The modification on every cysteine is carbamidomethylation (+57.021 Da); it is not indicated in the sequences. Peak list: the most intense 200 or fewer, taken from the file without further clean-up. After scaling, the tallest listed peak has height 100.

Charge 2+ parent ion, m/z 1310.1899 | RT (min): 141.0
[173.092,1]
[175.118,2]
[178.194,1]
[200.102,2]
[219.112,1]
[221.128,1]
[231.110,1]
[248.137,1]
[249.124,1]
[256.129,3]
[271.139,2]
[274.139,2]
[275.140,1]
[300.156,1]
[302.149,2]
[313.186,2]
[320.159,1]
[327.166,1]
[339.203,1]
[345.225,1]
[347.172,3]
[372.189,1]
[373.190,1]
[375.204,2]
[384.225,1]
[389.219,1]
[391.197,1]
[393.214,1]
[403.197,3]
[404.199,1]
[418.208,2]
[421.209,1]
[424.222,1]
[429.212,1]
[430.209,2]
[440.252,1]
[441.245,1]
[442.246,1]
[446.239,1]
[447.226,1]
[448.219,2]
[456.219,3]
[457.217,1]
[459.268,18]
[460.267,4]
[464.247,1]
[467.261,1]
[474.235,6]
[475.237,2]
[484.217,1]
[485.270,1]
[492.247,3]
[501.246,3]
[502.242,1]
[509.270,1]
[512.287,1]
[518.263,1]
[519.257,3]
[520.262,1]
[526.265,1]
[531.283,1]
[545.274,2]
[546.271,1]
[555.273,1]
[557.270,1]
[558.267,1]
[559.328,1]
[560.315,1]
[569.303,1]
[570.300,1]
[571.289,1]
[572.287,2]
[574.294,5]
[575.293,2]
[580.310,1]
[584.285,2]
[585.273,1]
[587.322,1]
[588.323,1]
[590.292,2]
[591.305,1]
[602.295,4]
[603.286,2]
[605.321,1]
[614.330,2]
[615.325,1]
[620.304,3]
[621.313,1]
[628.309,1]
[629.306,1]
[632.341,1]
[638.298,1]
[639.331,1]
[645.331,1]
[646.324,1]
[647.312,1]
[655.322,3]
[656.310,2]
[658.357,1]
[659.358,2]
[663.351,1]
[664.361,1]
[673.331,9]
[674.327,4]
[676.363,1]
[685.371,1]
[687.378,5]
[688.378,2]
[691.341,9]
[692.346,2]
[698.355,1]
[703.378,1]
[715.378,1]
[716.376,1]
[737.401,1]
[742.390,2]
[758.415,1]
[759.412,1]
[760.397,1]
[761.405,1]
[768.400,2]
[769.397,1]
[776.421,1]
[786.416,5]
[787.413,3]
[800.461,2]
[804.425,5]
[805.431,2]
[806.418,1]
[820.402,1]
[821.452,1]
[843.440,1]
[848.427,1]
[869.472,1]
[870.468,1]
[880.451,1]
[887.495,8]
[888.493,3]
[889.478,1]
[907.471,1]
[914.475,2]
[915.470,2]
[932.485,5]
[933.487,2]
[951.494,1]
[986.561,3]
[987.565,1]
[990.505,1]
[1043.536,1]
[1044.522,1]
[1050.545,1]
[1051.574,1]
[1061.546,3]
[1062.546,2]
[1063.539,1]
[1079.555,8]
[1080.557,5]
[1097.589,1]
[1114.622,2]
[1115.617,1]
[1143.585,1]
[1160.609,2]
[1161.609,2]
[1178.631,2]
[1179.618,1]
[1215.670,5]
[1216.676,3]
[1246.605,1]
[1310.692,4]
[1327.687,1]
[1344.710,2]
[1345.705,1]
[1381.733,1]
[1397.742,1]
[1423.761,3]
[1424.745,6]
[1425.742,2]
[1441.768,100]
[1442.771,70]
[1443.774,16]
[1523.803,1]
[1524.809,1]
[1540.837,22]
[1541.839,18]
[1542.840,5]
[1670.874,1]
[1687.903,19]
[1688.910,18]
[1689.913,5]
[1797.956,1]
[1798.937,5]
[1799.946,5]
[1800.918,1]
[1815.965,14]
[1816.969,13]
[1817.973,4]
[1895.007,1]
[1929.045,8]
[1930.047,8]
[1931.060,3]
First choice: TATFAQALQFVPETQVSLLDNGLR 99%
Theoretical neutral mass: 2618.3704 Da
Bond coverage: 21 of 23
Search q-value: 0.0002
Protein's organism: Homo sapiens
Residues whose order the peaks leave open: T1-A2, G22-L23
Assignments:
- 175.118: y1+ +R
- 345.225: y3+ +GL
- 459.268: y4+ +N
- 574.294: y5+ +D
- 687.378: y6+ +L
- 800.461: y7+ +L
- 887.495: y8+ +S
- 986.561: y9+ +V
- 1114.622: y10+ +Q
- 1215.670: y11+ +T
- 1344.710: y12+ +E
- 1441.768: y13+ +P
- 1540.837: y14+ +V
- 1687.903: y15+ +F
- 1815.965: y16+ +Q
- 1929.045: y17+ +L
- 173.092: b2+ +TA
- 274.139: b3+ +T
- 421.209: b4+ +F
- 492.247: b5+ +A
- 620.304: b6+ +Q
- 691.341: b7+ +A
- 804.425: b8+ +L
- 932.485: b9+ +Q
- 1079.555: b10+ +F
- 1178.631: b11+ +V
- 557.270: y5-NH3+
- 1097.589: y10-NH3+
- 1327.687: y12-NH3+
- 1423.761: y13-H2O+
- 1424.745: y13-NH3+
- 1523.803: y14-NH3+
- 1670.874: y15-NH3+
- 1797.956: y16-H2O+
- 1798.937: y16-NH3+
- 256.129: b3-H2O+
- 403.197: b4-H2O+
- 474.235: b5-H2O+
- 602.295: b6-H2O+
- 673.331: b7-H2O+
- 786.416: b8-H2O+
- 914.475: b9-H2O+
- 1061.546: b10-H2O+
- 1160.609: b11-H2O+
- 393.214: a4+
- 464.247: a5+
- 663.351: a7+
- 200.102: AQ internal
- 219.112: FA internal
- 221.128: TF-CO internal
- 249.124: TF internal
- 271.139: AQA internal
- 302.149: ATF-H2O internal
- 313.186: QAL internal
- 320.159: ATF internal
- 347.172: FAQ internal
- 375.204: QFV internal
- 384.225: AQAL internal
- 389.219: LQF internal
- 391.197: ATFA internal
- 418.208: FAQA internal
- 441.245: QALQ internal
- 448.219: TFAQ internal
- 275.140: b3+ isotope
- 404.199: b4-H2O+ isotope
- 442.246: QALQ internal isotope
- 460.267: y4+ isotope
- 475.237: b5-H2O+ isotope
- 575.293: y5+ isotope
- 621.313: b6+ isotope
- 688.378: y6+ isotope
- 692.346: b7+ isotope
- 787.413: b8-H2O+ isotope
- 805.431: b8+ isotope
- 888.493: y8+ isotope
- 933.487: b9+ isotope
- 987.565: y9+ isotope
- 1062.546: b10-H2O+ isotope
- 1080.557: b10+ isotope
- 1115.617: y10+ isotope
- 1161.609: b11-H2O+ isotope
- 1216.676: y11+ isotope
- 1345.705: y12+ isotope
- 1425.742: y13-NH3+ isotope
- 1442.771: y13+ isotope
- 1443.774: y13+ 2nd isotope
- 1524.809: y14-NH3+ isotope
- 1541.839: y14+ isotope
- 1542.840: y14+ 2nd isotope
- 1688.910: y15+ isotope
- 1689.913: y15+ 2nd isotope
- 1799.946: y16-NH3+ isotope
- 1816.969: y16+ isotope
- 1817.973: y16+ 2nd isotope
- 1930.047: y17+ isotope
- 1931.060: y17+ 2nd isotope

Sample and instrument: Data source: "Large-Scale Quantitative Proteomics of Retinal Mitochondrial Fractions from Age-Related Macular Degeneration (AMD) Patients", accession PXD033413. Material from Homo sapiens was analysed. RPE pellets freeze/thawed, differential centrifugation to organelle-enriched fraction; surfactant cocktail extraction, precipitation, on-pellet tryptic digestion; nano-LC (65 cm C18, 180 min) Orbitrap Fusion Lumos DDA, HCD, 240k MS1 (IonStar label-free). Conditions of this sample: material: retinal pigment epithelium, organelle-enriched fraction; clinical group: no AMD (Minnesota Grading System stage 1). The protease here was trypsin. Instrument: Orbitrap Fusion Lumos.